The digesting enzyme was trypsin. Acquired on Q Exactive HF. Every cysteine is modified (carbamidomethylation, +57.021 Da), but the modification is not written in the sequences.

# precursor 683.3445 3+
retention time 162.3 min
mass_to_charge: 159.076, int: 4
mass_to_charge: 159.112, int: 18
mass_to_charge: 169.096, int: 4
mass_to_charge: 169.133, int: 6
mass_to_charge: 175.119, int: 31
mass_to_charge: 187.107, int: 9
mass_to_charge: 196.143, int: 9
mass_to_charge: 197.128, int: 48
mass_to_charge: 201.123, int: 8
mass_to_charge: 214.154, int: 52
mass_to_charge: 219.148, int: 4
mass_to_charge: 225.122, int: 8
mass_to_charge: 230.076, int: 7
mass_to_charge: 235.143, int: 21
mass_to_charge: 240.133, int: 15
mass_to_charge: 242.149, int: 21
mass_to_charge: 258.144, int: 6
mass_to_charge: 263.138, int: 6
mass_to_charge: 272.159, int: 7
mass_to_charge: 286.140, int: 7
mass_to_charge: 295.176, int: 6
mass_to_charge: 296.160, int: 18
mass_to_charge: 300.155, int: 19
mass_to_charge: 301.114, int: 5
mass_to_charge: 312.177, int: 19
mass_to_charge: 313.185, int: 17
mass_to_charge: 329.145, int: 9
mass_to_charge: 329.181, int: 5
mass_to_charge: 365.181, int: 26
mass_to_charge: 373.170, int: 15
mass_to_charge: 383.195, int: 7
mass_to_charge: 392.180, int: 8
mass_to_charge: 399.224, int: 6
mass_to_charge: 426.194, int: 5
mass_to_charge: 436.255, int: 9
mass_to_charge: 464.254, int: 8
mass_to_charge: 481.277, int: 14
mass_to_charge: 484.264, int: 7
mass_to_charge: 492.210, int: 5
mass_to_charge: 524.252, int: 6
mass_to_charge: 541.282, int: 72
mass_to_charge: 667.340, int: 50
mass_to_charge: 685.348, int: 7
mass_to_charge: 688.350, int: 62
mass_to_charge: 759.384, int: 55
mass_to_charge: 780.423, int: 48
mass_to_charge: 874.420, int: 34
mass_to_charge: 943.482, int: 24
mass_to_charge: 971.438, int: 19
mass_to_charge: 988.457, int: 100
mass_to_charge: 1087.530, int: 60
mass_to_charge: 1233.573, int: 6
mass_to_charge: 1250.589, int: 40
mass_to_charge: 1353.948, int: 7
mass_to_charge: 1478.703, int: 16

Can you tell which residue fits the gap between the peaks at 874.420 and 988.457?
Observed difference: 114.037. Matching residue: asparagine (N). Residue mass: 114.043.

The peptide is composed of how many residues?
It contains 19 residues.

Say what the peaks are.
{"y1": 175.119, "y2": 312.177, "y4": 484.264, "y5": 541.282, "y6": 688.350, "y7": 759.384, "y8": 874.420, "y9": 988.457, "y10": 1087.530, "y11": 1250.589, "y13": 1478.703, "b2": 242.149, "b3": 313.185, "b7": 685.348, "y5-NH3": 524.252, "y9-NH3": 971.438, "y11-NH3": 1233.573, "b2-NH3": 225.122, "b3-H2O": 295.176, "b3-NH3": 296.160, "b4-NH3": 383.195, "b5-H2O": 481.277, "b7-H2O": 667.340, "b8-H2O": 780.423, "b9-H2O": 943.482, "a2": 214.154, "internal AS": 159.076, "internal SV-CO": 159.112, "internal SV-H2O": 169.096, "internal SV": 187.107, "internal ND": 230.076, "internal YV-CO": 235.143, "internal ASV-H2O": 240.133, "internal ASV": 258.144, "internal YV": 263.138, "internal LAS": 272.159, "internal VAD": 286.140, "internal ADL": 300.155, "internal NDA": 301.114, "internal VND": 329.145, "internal ASVA": 329.181, "internal SVAD": 373.170, "internal DLY": 392.180, "internal VADL": 399.224, "internal YVND": 492.210}

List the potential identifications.
QLASVADLYVNDAFGTAHR, probability 99%

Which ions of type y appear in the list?
y1, y2, y4, y5, y6, y7, y8, y9, y10, y11 and y13.